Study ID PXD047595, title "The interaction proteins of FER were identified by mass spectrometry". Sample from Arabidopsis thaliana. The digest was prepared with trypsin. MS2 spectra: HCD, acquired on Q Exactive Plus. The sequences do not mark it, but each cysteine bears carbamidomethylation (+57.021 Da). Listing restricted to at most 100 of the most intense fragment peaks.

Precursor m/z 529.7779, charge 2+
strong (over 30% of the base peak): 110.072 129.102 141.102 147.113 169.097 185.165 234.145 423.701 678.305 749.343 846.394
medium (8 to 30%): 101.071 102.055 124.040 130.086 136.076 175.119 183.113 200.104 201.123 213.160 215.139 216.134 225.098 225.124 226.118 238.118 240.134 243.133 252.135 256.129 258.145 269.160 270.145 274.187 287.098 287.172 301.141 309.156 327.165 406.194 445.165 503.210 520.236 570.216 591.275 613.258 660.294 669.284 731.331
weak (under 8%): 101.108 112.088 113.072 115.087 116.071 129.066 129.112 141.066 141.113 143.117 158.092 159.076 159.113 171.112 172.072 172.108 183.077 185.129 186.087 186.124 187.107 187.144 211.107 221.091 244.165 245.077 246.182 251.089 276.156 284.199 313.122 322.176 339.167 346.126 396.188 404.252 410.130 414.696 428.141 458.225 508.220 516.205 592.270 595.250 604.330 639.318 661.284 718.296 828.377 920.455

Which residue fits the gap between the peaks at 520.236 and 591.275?
Observed difference: 71.039. Matching residue: alanine (A). Residue mass: 71.037.

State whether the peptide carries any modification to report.
No modification to report.

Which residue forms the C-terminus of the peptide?
Lysine [K].

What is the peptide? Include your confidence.
LVPASANGDSK (prob. 99%)

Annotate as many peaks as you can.
y1 at 147.113, y2 at 234.145, y4 at 406.194, y5 at 520.236, y6 at 591.275, y7 at 678.305, y8 at 749.343, y9 at 846.394, y9++ at 423.701, b2 at 213.160, y1-H2O at 129.102, y1-NH3 at 130.086, y2-H2O at 216.134, y5-NH3 at 503.210, y7-H2O at 660.294, y7-NH3 at 661.284, y8-H2O at 731.331, y9-H2O at 828.377, y9-H2O++ at 414.696, a2 at 185.165, internal PAS-H2O at 238.118, internal PAS at 256.129, internal NGD at 287.098, internal PASA at 327.165, imm K at 101.108